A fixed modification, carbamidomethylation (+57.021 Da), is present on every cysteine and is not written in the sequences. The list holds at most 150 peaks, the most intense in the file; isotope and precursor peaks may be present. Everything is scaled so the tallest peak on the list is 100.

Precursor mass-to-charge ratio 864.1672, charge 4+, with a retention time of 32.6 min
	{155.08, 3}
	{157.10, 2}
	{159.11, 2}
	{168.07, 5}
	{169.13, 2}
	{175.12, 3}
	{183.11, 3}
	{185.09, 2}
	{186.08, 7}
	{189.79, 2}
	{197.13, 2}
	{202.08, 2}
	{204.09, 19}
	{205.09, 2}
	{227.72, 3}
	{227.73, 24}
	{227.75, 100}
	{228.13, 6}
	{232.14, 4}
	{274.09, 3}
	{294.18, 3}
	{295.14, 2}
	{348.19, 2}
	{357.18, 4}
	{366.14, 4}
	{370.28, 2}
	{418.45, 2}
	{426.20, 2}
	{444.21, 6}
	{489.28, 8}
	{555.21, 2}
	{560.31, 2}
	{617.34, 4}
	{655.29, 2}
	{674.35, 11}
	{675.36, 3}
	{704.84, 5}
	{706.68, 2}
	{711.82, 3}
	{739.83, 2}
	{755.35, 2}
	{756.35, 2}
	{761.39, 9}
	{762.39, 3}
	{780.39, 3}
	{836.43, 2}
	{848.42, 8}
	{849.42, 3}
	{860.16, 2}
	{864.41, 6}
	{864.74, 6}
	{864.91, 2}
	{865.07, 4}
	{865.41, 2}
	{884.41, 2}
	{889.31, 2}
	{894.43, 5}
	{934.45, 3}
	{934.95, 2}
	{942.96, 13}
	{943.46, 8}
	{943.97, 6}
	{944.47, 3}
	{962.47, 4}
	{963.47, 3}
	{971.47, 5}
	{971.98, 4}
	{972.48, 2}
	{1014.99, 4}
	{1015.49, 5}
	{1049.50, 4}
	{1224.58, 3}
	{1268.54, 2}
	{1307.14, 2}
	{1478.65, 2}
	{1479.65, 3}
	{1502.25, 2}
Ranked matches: {"GAVESPSQAGPLETTSGPPVLGGNSNSNSSGGAGTVGR": "near certain"}
Mods: none | Theoretical neutral mass: 3452.6404 Da | Mass error: -0.2 ppm | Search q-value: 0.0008 | Measured neutral mass: 3452.640 Da | Stretches of unproven order: G1-V3, P6-Q8, A9-G10, P11-T15, P19-L21, G22-N26, G34-V36
Interpreted peaks:
175.12,y(1)
232.14,y(2)
489.28,y(5)
560.31,y(6)
617.34,y(7)
674.35,y(8)
761.39,y(9)
848.42,y(10)
962.47,y(11)
1049.50,y(12)
1478.65,y(17)
739.83,y(17)^2
894.43,y(20)^2
942.96,y(21)^2
971.47,y(22)^2
1014.99,y(23)^2
228.13,b(3)
357.18,b(4)
444.21,b(5)
756.35,b(8)
884.41,b(10)
934.45,y(21)-NH3^2
426.20,b(5)-H2O
202.08,internal-SGG
294.18,internal-PPV
675.36,y(8) iso1
762.39,y(9) iso1
849.42,y(10) iso1
934.95,y(21)-NH3^2 iso1
943.46,y(21)^2 iso1
943.97,y(21)^2 iso2
944.47,y(21)^2 iso3
963.47,y(11) iso1
971.98,y(22)^2 iso1
972.48,y(22)^2 iso2
1015.49,y(23)^2 iso1
1479.65,y(17) iso1

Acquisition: Peptides were generated by digestion with trypsin. Spectra were acquired by HCD fragmentation.